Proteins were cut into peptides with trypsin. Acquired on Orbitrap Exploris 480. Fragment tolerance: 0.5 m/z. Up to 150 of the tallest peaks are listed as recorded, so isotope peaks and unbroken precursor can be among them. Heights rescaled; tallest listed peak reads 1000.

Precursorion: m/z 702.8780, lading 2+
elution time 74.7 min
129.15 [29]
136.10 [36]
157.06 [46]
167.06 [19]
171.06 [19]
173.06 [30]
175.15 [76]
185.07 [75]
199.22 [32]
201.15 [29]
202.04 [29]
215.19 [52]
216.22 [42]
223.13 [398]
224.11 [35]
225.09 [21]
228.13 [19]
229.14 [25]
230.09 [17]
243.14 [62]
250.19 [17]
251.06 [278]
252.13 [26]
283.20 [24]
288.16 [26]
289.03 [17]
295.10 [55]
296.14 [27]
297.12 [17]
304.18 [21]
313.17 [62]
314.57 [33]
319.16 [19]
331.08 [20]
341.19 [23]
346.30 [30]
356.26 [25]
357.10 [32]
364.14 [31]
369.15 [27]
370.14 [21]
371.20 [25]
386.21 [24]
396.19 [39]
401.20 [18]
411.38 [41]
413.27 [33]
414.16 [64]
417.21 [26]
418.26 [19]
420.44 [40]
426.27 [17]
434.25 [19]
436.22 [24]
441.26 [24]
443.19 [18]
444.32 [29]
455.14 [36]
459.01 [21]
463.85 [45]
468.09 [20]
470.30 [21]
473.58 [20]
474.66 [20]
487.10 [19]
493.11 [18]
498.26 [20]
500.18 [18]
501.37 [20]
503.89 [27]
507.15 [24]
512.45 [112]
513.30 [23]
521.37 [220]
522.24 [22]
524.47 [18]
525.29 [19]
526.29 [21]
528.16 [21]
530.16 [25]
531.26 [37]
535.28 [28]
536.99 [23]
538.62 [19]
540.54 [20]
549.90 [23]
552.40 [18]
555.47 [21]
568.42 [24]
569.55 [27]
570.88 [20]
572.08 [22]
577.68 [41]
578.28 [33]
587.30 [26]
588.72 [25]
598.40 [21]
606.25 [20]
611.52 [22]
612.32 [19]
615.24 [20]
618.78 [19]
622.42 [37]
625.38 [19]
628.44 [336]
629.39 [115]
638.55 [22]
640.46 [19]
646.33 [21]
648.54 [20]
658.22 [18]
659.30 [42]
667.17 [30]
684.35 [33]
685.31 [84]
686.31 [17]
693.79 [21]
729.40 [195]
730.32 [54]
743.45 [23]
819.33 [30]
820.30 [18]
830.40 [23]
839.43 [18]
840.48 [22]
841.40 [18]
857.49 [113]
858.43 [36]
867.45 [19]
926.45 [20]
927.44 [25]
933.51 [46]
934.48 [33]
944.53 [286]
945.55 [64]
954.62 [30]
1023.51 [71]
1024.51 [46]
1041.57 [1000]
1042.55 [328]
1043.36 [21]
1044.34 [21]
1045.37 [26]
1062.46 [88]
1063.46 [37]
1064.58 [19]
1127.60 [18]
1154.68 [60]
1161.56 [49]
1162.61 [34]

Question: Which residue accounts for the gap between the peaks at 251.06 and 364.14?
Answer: The match is leucine or isoleucine (L/I): gap 113.08, residue mass 113.08.

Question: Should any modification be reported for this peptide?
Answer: No, there is none to report.

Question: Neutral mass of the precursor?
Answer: The value is 1403.741 Da, the product of (m/z − 1.00728) and 2.

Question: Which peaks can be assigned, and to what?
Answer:
175.15: y1 +R
288.16: y2 +I
444.32: y4 +GV
628.44: y6 +PS
729.40: y7 +T
857.49: y8 +Q
944.53: y9 +S
1041.57: y10 +P
521.37: y10 2+
1154.68: y11 +L
251.06: b2 +SY
364.14: b3 +L
840.48: y8-NH3
512.45: y10-H2O 2+
223.13: a2
136.10: immonium Y
629.39: y6 iso1
730.32: y7 iso1
858.43: y8 iso1
945.55: y9 iso1
1042.55: y10 iso1

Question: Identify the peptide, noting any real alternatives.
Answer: {"SYLPSQTPSGVIR": 0.99}

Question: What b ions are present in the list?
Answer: b2 and b3.

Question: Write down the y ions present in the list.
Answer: y1, y2, y4, y6, y7, y8, y9, y10 and y11.